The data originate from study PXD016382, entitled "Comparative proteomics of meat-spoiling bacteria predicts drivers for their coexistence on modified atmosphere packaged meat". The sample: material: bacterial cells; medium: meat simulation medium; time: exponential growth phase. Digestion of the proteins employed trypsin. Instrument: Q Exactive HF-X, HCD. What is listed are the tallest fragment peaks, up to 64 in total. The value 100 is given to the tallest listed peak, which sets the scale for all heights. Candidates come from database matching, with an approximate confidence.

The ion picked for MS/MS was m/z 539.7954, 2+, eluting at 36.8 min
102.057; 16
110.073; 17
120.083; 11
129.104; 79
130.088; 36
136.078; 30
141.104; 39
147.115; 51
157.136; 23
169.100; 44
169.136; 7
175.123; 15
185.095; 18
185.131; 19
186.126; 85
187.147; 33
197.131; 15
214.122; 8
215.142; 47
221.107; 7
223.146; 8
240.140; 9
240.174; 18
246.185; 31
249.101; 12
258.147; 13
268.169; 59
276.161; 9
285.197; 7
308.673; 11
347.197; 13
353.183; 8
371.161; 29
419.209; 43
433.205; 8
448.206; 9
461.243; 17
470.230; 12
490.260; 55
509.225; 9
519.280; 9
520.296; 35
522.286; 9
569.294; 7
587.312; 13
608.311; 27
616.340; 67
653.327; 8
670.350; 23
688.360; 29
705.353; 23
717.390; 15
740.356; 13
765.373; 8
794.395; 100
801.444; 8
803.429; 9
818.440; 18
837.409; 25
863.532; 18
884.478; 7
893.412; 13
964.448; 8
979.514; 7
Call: unknown
Observed mass: 1077.576 Da